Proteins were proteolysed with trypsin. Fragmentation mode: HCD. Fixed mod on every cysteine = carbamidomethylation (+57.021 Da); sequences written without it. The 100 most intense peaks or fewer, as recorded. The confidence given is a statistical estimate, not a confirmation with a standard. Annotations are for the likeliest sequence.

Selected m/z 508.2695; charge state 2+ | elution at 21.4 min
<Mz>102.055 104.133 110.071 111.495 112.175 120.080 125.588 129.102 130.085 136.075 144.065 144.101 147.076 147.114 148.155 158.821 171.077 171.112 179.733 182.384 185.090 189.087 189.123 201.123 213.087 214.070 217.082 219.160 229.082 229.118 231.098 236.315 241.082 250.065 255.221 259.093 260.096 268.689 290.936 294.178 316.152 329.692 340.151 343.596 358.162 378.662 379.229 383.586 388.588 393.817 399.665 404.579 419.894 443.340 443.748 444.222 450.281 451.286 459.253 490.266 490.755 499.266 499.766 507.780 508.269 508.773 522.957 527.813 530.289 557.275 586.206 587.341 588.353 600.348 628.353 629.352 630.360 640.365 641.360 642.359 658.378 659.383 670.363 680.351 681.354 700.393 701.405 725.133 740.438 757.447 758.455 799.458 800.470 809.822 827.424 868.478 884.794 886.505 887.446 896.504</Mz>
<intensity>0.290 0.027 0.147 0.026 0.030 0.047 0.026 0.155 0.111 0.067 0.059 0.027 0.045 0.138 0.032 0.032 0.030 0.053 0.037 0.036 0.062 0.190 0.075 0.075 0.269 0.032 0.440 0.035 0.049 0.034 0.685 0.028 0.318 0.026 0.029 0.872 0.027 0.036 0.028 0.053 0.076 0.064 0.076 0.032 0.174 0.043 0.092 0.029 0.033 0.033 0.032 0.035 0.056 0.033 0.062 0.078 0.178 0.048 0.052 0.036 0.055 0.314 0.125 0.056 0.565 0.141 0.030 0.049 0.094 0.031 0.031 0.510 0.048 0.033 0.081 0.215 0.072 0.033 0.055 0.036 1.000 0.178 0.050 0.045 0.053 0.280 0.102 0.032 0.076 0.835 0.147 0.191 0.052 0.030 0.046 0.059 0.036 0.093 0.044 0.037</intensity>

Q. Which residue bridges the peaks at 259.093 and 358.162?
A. The residue mass of valine (V) is 99.068, which matches the gap of 99.069.

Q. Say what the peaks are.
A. a1+ (102.06), immonium H (110.07), immonium F (120.08), y1-H2O+ (129.10), y1-NH3+ (130.09), y1+ (147.11), int VA (171.11), int EV-CO (201.12), int EV (229.12), a2+ (231.10), b2-H2O+ (241.08), b2+ (259.09), b2+ M+1 (260.10), y2+ (294.18), y5++ (329.69), b3-H2O+ (340.15), b3+ (358.16), y6++ (379.23), y7++ (443.75), y3+ (450.28), y3+ M+1 (451.29), p-H2O++ (499.27), p-H2O++ M+1 (499.77), p++ (508.27), p++ M+1 (508.77), y4+ (587.34), y5-NH3+ (641.36), y5-NH3+ M+1 (642.36), y5+ (658.38), y5+ M+1 (659.38), y6+ (757.45), y6+ M+1 (758.46), y7-H2O+ (868.48)

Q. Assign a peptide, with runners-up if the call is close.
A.
1. [Acetyl]-SEVAHRFK (99%)

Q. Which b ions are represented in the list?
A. b2 and b3.